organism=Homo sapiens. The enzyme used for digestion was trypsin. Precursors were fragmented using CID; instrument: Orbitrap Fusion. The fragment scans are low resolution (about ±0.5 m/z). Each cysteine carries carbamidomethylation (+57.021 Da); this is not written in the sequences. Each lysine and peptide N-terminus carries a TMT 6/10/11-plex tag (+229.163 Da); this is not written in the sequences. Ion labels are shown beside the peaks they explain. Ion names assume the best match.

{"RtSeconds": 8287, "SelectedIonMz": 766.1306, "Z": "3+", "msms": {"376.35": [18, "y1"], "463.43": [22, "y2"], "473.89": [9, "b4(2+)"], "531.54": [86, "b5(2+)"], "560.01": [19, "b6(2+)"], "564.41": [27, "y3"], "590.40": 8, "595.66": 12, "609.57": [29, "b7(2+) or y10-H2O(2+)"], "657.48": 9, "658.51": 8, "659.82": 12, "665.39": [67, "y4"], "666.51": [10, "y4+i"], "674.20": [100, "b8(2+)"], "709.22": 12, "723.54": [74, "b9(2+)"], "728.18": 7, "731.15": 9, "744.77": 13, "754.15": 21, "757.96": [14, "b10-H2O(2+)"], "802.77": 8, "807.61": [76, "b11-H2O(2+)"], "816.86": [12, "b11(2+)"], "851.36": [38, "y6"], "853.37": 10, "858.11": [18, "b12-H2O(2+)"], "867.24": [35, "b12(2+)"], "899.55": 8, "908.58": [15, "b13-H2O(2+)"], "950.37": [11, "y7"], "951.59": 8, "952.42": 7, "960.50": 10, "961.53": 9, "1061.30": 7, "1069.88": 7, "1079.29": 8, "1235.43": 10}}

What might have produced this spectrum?
KFIVDGVEVSVTTSK
Est. probability: 0.99
Alternatives: none

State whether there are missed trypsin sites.
The sequence shows 1: after K1.

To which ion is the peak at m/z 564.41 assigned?
m/z 564.41 = y3; the last 3 residues (TSK), charge 1+.

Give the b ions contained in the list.
b4, b5, b6, b8, b9, b11 and b12.